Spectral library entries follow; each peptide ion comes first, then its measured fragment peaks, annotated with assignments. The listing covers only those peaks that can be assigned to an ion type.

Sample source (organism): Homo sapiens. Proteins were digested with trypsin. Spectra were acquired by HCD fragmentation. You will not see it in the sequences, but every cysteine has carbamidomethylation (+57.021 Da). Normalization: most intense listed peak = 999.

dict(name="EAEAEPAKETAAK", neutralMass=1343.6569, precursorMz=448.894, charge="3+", mass=np.array([102.056, 129.103, 130.087, 147.113, 169.097, 173.092, 183.077, 187.108, 200.140, 201.087, 201.126, 218.150, 258.145, 312.121, 390.235, 399.232, 408.236, 463.749, 501.267, 508.276, 519.276, 563.793, 572.798, 598.323, 647.368, 718.411, 815.465]), rel_int=np.array([612, 437, 209, 284, 121, 269, 323, 37, 39, 245, 33, 121, 41, 221, 51, 86, 999, 227, 35, 171, 54, 345, 166, 35, 87, 80, 250]), ann=["a1", "y1-H2O", "y1-NH3", "y1", "int. PA", "a2", "b2-H2O", "y4-NH3^2+", "y2-H2O", "b2", "y2-NH3", "y2", "int. KE", "b3-H2O", "y4", "y8-H2O^2+", "y8^2+", "y9-H2O^2+", "y5-H2O", "y10^2+", "y5", "y11-H2O^2+", "y11^2+", "int. PAKETA", "y6", "y7", "y8"])
Conf.: 0.99

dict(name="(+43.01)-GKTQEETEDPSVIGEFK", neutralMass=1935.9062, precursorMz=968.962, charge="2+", mass=np.array([147.112, 167.081, 171.111, 185.092, 187.071, 212.102, 229.129, 230.113, 266.150, 284.160, 294.181, 300.155, 312.166, 330.176, 342.130, 346.122, 359.155, 440.225, 458.234, 480.245, 583.308, 587.282, 593.330, 858.468, 876.481, 960.450, 991.508, 1044.404, 1061.441, 1120.541, 1221.599, 1350.646, 1479.682]), rel_int=np.array([136, 34, 27, 42, 41, 107, 167, 136, 62, 61, 492, 45, 56, 92, 27, 37, 43, 54, 35, 512, 104, 33, 416, 43, 999, 53, 141, 92, 137, 36, 168, 112, 102]), ann=["y1", "int. PS-H2O", "int. IG", "int. PS", "int. GE", "b2-NH3", "b2", "int. TQ", "int. PSV-H2O", "int. PSV", "y2", "int. IGE", "b3-H2O", "b3", "int. EDP", "int. TED", "int. TQE", "b4-H2O", "b4", "y4", "int. PSVIGE", "b5", "y5", "y8-H2O", "y8", "precursor-NH3^2+", "y9", "b9-NH3", "b9", "y10", "y11", "y12", "y13"])
Conf.: 0.99